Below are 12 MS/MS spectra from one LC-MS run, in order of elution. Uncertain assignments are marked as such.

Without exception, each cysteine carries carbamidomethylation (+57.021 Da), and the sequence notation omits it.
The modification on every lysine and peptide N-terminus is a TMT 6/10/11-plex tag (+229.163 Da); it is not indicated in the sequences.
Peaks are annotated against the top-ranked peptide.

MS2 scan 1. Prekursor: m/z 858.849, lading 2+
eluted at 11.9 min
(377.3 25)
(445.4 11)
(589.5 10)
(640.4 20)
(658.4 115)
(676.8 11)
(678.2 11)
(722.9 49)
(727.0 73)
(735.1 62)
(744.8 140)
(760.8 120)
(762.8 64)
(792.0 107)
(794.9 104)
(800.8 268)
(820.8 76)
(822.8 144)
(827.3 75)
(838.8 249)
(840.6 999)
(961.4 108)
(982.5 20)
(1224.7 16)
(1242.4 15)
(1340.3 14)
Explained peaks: 377.3 [y3 +SDR], 678.2 [y6 +GED], 735.1 [y7 +G], 961.4 [y9 +PE], 982.5 [b8], 658.4 [b6-H3PO4], 1242.4 [b12-H3PO4]
Best hit: SAGGSS(+79.97)PEGGEDSDR [85%] / other [15%]
Molecular formula: C60[13C]4H103N19[15N]O33P | Share of listed intensity explained: 12% | Stretches of unproven order: S1-S6, P7-E8, G10-D12, S13-R15

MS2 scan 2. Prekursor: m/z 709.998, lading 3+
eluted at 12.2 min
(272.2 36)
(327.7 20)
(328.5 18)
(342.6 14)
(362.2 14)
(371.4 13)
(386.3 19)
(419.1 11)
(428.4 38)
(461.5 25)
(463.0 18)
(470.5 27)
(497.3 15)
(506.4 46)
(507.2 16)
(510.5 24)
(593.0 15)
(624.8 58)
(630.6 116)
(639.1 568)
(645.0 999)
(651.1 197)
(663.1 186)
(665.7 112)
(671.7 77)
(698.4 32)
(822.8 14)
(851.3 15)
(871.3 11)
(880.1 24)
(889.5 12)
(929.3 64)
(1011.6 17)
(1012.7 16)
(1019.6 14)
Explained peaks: 272.2 [y2 +PR], 327.7 [y5(2+) +PER], 510.5 [y8(2+) +PTS(+79.97)], 929.3 [b14(2+)], 461.5 [y8-H3PO4(2+)], 639.1 [y11-H3PO4(2+)], 1011.6 [b8-H3PO4], 506.4 [b8-H3PO4(2+)], 880.1 [b14-H3PO4(2+)]
Best hit: RPAEATSS(+79.97)PTS(+79.97)PERPR [60%] / RPAEAT(+79.97)SSPTS(+79.97)PERPR [15%] / RPAEATS(+79.97)SPTS(+79.97)PERPR [15%]

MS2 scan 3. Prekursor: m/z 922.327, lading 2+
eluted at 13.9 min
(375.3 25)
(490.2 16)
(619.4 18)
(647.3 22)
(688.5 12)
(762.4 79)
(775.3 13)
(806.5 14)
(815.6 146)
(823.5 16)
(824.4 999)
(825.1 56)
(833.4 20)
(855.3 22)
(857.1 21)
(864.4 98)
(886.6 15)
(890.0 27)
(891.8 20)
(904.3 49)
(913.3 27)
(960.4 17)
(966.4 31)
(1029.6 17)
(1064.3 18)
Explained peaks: 375.3 [y3 +EAR], 647.3 [b5], 762.4 [b6 +D], 855.3 [y7-H3PO4], 960.4 [b8-H3PO4], 913.3 [prec-H2O(2+)]
Best hit: SGSGEDES(+79.97)S(+79.97)EDEAR [85%] / other [15%]
Molecular formula: C61[13C]4H105N18[15N]O39P2 | Share of listed intensity explained: 11% | Stretches of unproven order: S1-E5, E7-D11, E12-R14

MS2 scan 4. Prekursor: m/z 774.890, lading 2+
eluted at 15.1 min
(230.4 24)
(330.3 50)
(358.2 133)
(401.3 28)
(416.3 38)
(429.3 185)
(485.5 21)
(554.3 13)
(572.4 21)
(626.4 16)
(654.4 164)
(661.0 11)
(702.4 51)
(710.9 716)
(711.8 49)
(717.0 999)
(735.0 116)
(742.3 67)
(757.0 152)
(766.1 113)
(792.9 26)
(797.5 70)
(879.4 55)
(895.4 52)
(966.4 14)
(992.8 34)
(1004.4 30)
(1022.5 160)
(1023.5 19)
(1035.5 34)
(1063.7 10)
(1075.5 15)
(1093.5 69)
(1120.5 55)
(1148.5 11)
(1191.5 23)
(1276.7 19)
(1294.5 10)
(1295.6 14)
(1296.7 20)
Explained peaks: 416.3 [y3 +LQR], 895.4 [y7], 1120.5 [y9 +PQ], 1191.5 [y10 +A], 358.2 [b1 +Q], 429.3 [b2 +A], 654.4 [b4 +PQ], 879.4 [b6 +PQ], 966.4 [b7 +S], 572.4 [y5-H3PO4], 797.5 [y7-H3PO4], 1022.5 [y9-H3PO4], 1093.5 [y10-H3PO4], 1035.5 [b8-H3PO4], 1276.7 [b10-H3PO4], 330.3 [a1], 401.3 [a2], 766.1 [prec-H2O(2+)]
Best hit: QAPQPQSS(+79.97)LQR [95%]
Molecular formula: C59[13C]4H107N19[15N]O23P | Share of listed intensity explained: 35% | Stretches of unproven order: P3-Q4, P5-Q6, L9-R11

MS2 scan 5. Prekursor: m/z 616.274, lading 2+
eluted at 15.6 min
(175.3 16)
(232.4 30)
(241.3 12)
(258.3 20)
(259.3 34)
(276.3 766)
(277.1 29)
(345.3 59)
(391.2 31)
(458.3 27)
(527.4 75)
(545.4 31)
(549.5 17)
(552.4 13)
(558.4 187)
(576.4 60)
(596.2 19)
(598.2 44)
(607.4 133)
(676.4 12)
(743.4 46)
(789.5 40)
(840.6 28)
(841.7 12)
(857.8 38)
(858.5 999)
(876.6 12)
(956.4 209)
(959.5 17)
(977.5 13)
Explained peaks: 175.3 [y1 +R], 276.3 [y2 +T], 391.2 [y3 +D], 345.3 [b1 +D], 458.3 [b2 +L], 956.4 [b6], 258.3 [y2-H2O], 259.3 [y2-NH3], 676.4 [y6-H3PO4], 789.5 [y7-H3PO4], 527.4 [b3-H3PO4], 743.4 [b5-H3PO4], 858.5 [b6-H3PO4], 959.5 [b7-H3PO4], 607.4 [y5 or b3-H2O]
Best hit: DLS(+79.97)SEDTR [75%] / DLSS(+79.97)EDTR [20%]

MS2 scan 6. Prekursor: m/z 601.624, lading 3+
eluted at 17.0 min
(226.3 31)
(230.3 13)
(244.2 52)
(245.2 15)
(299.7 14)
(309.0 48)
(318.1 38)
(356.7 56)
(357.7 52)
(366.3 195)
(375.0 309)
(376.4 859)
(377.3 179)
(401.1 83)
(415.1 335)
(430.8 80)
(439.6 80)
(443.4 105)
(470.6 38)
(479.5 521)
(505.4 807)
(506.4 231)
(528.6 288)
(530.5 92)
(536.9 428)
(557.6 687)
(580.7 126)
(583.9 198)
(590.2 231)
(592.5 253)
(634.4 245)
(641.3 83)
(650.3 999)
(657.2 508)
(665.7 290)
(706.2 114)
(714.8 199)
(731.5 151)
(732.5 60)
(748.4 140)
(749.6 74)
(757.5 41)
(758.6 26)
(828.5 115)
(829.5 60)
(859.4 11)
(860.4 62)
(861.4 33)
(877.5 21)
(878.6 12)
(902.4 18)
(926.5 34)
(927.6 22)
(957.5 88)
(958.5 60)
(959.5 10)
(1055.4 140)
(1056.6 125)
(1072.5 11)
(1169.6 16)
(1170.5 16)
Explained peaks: 376.4 [y1 +K], 505.4 [y2 +E], 634.4 [y3 +E], 748.4 [y4 +N], 375.0 [y4(2+)], 877.5 [y5 +E], 443.4 [b2 +NV], 530.5 [b3 +S], 926.5 [b7], 1055.4 [b8 +E], 528.6 [b8(2+)], 1169.6 [b9 +N], 714.8 [b11(2+) +EE], 731.5 [y4-NH3], 860.4 [y5-NH3], 757.5 [b6-H3PO4], 828.5 [b7-H3PO4], 415.1 [b7-H3PO4(2+)], 957.5 [b8-H3PO4], 479.5 [b8-H3PO4(2+)], 665.7 [b11-H3PO4(2+)], 377.3 [y1 isotope], 506.4 [y2 isotope], 732.5 [y4-NH3 isotope], 749.6 [y4 isotope], 758.6 [b6-H3PO4 isotope], 829.5 [b7-H3PO4 isotope], 861.4 [y5-NH3 isotope], 878.6 [y5 isotope], 927.6 [b7 isotope], 958.5 [b8-H3PO4 isotope]
Best hit: NVST(+79.97)GSAENEEK [40%] / NVSTGS(+79.97)AENEEK [35%] / NVS(+79.97)TGSAENEEK [25%]

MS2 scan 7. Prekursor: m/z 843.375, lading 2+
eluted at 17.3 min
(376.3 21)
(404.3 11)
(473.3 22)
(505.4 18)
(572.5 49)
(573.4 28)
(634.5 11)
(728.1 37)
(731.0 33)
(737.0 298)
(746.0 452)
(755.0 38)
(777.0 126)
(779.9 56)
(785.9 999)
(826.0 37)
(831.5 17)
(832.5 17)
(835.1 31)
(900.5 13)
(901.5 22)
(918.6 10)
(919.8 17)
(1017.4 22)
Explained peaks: 505.4 [y2 +EK], 634.5 [y3 +E], 404.3 [b2 +SS], 831.5 [y5-H3PO4], 918.6 [y6-H3PO4], 1017.4 [y7-H3PO4], 473.3 [b3-H3PO4], 572.5 [b4-H3PO4]
Best hit: SSS(+79.97)VSS(+79.97)QEEK [40%] / SSS(+79.97)VS(+79.97)SQEEK [25%] / S(+79.97)SSVSS(+79.97)QEEK [10%] / SS(+79.97)SVSS(+79.97)QEEK [5%] / other [20%]

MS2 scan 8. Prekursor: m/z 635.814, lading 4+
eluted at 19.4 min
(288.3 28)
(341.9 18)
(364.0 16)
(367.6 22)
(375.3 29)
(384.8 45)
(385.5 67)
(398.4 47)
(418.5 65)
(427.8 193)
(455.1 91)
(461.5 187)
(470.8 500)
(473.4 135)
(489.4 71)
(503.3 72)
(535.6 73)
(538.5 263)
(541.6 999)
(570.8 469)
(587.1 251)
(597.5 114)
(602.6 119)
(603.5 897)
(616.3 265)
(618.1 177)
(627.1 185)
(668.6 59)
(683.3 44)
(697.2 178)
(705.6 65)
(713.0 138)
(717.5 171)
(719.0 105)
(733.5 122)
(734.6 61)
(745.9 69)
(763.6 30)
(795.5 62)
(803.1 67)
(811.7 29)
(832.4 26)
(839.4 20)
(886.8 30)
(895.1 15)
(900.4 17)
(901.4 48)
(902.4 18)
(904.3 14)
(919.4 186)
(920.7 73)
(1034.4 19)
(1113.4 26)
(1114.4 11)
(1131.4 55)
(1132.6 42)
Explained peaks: 288.3 [y2 +IR], 717.5 [y5 +Y(+79.97)SV], 832.4 [y6 +D], 919.4 [y7 +S], 1034.4 [y8 +D], 1131.4 [y9 +P], 733.5 [y18(3+)], 427.8 [b9(3+)], 705.6 [b10(2+) +E], 470.8 [b10(3+)], 811.7 [b12(2+) +PD], 541.6 [b12(3+)], 719.0 [b16(3+)], 901.4 [y7-H2O], 902.4 [y7-H2O isotope], 1132.6 [y9 isotope]
Best hit: IAAQRPREEEPDSDY(+79.97)SVIR [75%] / IAAQRPREEEPDSDYS(+79.97)VIR [20%]

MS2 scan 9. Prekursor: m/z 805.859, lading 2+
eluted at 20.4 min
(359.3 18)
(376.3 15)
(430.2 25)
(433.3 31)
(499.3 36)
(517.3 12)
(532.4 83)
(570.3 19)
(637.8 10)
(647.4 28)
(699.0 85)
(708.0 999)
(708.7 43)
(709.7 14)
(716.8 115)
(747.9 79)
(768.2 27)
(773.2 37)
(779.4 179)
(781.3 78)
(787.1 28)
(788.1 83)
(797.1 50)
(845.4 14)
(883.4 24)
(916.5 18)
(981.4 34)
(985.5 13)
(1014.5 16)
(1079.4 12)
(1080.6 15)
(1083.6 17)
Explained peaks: 376.3 [y1 +K], 433.3 [y2 +G], 532.4 [y3 +V], 647.4 [y4 +D], 430.2 [b2 +EA], 845.4 [y6-H3PO4], 916.5 [y7-H3PO4], 1083.6 [y8-H3PO4], 499.3 [b3-H3PO4], 570.3 [b4-H3PO4], 779.4 [b5-H2O], 981.4 [b7-H3PO4], 797.1 [prec-H2O(2+)]
Best hit: EAS(+79.97)AES(+79.97)DVGK [99%]
Molecular formula: C55[13C]8H107N13[15N]2O29P2 | Share of listed intensity explained: 24% | Stretches of unproven order: E1-A2, S3-S6

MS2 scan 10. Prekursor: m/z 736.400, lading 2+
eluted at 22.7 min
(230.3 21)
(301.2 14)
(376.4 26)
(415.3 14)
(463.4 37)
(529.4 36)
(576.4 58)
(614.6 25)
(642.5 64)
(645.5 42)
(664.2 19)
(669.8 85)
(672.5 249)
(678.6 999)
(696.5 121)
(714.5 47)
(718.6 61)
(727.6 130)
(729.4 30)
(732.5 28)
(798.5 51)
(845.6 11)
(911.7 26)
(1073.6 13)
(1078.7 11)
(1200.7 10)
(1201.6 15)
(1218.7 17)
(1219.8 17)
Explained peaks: 376.4 [y1 +K], 463.4 [y2 +S], 576.4 [y3 +L], 301.2 [b1 +A], 415.3 [b2 +N], 529.4 [b3 +N], 642.5 [b4 +L], 729.4 [b5 +S], 645.5 [y4-H3PO4], 732.5 [y5-H3PO4], 845.6 [y6-H3PO4], 1073.6 [y8-H3PO4], 798.5 [b6-H3PO4], 911.7 [b7-H3PO4], 614.6 [a4], 727.6 [prec-H2O(2+)]
Best hit: ANNLSS(+79.97)LSK [95%]
Molecular formula: C54[13C]8H109N14[15N]2O22P | Share of listed intensity explained: 27% | Stretches of unproven order: none

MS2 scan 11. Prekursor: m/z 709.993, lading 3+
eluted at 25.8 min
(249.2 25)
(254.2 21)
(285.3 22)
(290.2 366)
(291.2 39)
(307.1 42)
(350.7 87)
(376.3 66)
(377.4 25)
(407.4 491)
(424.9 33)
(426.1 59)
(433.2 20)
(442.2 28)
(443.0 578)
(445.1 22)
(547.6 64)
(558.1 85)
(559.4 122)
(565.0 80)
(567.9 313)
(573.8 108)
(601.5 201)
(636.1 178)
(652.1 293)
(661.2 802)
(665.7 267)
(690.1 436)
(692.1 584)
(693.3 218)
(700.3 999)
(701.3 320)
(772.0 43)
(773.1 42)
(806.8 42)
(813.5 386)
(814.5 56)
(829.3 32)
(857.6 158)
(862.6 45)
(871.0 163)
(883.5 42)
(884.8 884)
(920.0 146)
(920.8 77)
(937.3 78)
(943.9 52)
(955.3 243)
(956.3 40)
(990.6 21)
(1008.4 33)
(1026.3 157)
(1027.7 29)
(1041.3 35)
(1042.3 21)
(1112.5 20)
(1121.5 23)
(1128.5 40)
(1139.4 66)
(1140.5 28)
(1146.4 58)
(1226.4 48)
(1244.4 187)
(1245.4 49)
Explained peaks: 290.2 [y3 +PSS], 1244.4 [y12], 601.5 [b5], 700.3 [b6 +V], 350.7 [b6(2+)], 813.5 [b7 +L], 407.4 [b7(2+)], 884.8 [b8 +A], 443.0 [b8(2+)], 636.1 [b12(2+)], 693.3 [b13(2+) +N], 772.0 [b15(2+) +AS], 1146.4 [y12-H3PO4], 1226.4 [y12-H2O], 871.0 [b17-H3PO4(2+)], 701.3 [b6 isotope], 814.5 [b7 isotope], 1245.4 [y12 isotope]
Best hit: GATAAVLAPDSSNASS(+79.97)EPSS [60%] / GATAAVLAPDSSNAS(+79.97)SEPSS [25%] / other [15%]

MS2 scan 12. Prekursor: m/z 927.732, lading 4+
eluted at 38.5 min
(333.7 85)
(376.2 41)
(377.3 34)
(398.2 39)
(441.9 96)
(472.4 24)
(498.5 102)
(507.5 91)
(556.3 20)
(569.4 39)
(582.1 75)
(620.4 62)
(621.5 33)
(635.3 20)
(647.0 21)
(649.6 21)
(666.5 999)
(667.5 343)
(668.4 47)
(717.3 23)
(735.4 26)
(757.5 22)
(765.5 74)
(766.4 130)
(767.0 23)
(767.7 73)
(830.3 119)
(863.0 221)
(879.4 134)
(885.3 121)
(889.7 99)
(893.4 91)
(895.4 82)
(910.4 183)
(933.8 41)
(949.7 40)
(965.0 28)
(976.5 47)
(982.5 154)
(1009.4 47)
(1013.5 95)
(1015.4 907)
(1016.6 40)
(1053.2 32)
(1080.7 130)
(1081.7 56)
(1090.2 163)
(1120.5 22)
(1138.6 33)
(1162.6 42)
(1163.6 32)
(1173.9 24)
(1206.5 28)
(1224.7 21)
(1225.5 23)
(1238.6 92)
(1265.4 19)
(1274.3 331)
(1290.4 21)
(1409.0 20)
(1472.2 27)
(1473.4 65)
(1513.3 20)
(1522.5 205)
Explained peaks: 472.4 [y4], 569.4 [y5 +P], 666.5 [y6 +P], 333.7 [y6(2+)], 765.5 [y7 +V], 893.4 [y8 +Q], 1162.6 [y11 +PTA], 766.4 [y15(2+)], 1013.5 [b7], 507.5 [b7(2+)], 982.5 [b15(2+)], 1173.9 [b19(2+)], 1472.2 [b25(2+)], 441.9 [b6-H2O(2+)], 498.5 [b7-H2O(2+)], 647.0 [b10-H3PO4(2+)], 885.3 [b14-H3PO4(2+)], 1080.7 [b17-H2O(2+)], 1224.7 [b21-H3PO4(2+)], 667.5 [y6 isotope], 1163.6 [y11 isotope]
Best hit: HAPTYTIPLS(+79.97)PVLS(+79.97)PTLPAEAPTAQVPPSLPR [75%] / other [25%]

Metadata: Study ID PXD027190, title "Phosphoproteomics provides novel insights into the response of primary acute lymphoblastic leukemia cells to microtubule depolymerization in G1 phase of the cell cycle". The sample comes from Homo sapiens. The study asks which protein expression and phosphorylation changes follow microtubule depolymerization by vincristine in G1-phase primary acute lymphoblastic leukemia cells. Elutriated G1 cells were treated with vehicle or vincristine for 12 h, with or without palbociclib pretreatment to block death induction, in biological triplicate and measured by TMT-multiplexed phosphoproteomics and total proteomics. The sample: strain: ALL-5 primary acute lymphoblastic leukemia cells; material: cells (G1 phase, elutriated); health: acute lymphoblastic leukemia; medium: Iscove's Modified Dulbecco's Medium with supplements; extract: phosphopeptide enriched (TiO2 and Fe-NTA). The sample was digested using trypsin. These spectra were measured on Orbitrap Fusion Lumos. MS2 resolution: low (0.5 m/z tolerance).